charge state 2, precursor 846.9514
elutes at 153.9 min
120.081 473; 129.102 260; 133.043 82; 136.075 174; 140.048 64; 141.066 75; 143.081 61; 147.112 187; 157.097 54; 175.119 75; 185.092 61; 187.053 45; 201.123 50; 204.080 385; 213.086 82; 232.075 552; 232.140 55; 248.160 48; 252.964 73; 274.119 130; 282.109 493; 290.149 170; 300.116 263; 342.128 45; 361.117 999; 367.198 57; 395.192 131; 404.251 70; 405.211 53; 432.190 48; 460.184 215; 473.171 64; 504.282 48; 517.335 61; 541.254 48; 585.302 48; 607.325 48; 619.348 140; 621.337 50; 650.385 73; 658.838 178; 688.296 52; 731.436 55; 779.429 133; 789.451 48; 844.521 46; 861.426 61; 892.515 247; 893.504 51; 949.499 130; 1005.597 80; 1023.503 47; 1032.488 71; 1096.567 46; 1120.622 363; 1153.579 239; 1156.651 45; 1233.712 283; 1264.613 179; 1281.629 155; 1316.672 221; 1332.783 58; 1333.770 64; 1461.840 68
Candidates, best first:
- C(cam)AEVLDILENYLLK | 99%
PTMs: carbamidomethylation on C1
Formula: C76H125N17O24S
Precursor error: +4.6 ppm
Cleavages seen: 9 of 13
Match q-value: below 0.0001
Source protein: 14-3-3 domain-containing protein (NEMVEDRAFT_v1g165473, A7S252)
Position in protein: 100-113
Measured neutral mass: 1691.888 Da
Order taken from the database: C1-A2, N10-L13
Peak identities: y1 at 147.112, y5 at 650.385, y6 at 779.429, y7 at 892.515, y8 at 1005.597, y9 at 1120.622, y10 at 1233.712, y11 at 1332.783, b2 at 232.075, b3 at 361.117, b4 at 460.184, b6 at 688.296, y1-H2O at 129.102, a1 at 133.043, a2 at 204.080, a4 at 432.190, int NYLL at 504.282, immonium Y at 136.075
Probable co-eluting peptide: DPSIQGFC(cam)GIVEIMK (2+, m/z 847.41): b2 at 213.086, b3 at 300.116, y5 at 619.348, y7 at 789.451, y10 at 1153.579, y11 at 1281.629

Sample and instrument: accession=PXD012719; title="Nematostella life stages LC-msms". Source species: Nematostella vectensis. Cleaved with trypsin. Instrument used: Q Exactive. Fragmentation used: HCD.